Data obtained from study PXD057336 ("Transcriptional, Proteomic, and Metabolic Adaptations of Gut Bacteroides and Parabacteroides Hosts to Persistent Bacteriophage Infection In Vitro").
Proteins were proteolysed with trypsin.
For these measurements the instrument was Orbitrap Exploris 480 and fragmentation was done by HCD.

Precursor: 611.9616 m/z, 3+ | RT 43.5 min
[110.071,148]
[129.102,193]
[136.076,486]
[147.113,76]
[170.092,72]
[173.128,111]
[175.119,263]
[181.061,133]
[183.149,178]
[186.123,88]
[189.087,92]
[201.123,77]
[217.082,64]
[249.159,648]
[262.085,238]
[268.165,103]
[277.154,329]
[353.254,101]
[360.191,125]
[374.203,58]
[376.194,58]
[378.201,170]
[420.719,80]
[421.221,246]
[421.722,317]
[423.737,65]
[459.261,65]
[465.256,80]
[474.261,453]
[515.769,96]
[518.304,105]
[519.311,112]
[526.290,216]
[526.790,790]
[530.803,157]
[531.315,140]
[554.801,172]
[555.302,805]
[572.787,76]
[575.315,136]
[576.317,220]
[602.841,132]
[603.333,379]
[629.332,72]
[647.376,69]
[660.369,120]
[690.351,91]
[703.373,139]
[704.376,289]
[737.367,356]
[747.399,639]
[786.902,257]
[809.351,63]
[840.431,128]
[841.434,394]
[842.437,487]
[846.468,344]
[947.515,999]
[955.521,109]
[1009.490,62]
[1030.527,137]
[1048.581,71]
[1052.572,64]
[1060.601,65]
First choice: NM[Oxidation]VSEINPDKNSLGSRG
Confidence: 90%
Other possibilities: none close
Modified residues: oxidation on M2
Molecular formula: C73H124N24O29S
Monoisotopic mass: 1832.8687 Da
Order not shown by the fragments: N1-M2, S4-E5, P8-K10, N11-L13, G14-G17
What each peak is:
b2: 262.09
y4: 376.19
y10^2+: 515.77
y11^2+: 572.79
y12^2+: 629.33
y7: 690.35
y14^2+: 737.37
y15^2+: 786.90
y10: 1030.53
Probable co-eluting peptide: YLTVSEVKER, 2+, precursor 612.33. Ions: y1 175.12, b2 277.15, b3 378.20, y5 660.37, y6 747.40, y7 846.47, y8 947.52, y9 1060.60